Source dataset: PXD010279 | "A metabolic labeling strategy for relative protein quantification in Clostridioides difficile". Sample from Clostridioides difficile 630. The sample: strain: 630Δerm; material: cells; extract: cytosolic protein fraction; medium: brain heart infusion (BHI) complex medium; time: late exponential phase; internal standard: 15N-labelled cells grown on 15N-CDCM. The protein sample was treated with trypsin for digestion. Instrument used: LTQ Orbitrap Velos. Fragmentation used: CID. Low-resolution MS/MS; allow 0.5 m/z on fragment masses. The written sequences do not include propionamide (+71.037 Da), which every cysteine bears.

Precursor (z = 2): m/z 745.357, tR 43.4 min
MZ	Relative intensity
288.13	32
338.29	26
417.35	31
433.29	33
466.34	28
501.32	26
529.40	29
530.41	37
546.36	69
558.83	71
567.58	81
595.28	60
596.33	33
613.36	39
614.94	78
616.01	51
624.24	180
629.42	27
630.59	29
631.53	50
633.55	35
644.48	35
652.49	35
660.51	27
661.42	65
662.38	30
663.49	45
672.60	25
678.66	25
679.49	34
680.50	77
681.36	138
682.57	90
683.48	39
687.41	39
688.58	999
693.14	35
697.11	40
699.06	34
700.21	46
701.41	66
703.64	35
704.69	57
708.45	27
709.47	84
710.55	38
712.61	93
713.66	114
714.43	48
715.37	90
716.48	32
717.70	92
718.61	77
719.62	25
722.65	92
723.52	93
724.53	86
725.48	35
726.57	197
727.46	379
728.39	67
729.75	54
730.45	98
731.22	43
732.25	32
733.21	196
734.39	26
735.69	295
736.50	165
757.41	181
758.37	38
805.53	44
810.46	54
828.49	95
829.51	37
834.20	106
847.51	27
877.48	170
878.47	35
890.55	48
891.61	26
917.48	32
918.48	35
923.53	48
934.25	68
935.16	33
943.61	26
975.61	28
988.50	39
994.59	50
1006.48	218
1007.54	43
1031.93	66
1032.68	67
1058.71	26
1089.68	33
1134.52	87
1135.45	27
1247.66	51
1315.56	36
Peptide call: EILQEESDEELR (0.99)
Elemental formula: C61H100N16O27; Protein match: Peptide chain release factor 1 (prfA, Q180Y2); Protein's organism: Clostridioides difficile; Precursor neutral mass: 1488.699 Da; Residues whose order the peaks leave open: E1-I2, E6-S7
Ions assigned: 288.13: y_2; 417.35: y_3; 546.36: y_4; 661.42: y_5; 877.48: y_7; 1006.48: y_8; 1134.52: y_9; 1247.66: y_10; 624.24: y_10 2+; 613.36: b_5; 1315.56: b_11; 730.45: y_6-H2O; 988.50: y_8-H2O; 338.29: b_3-H2O; 466.34: b_4-H2O; 595.28: b_5-H2O; 662.38: y_5 13C; 878.47: y_7 13C; 1007.54: y_8 13C; 1135.45: y_9 13C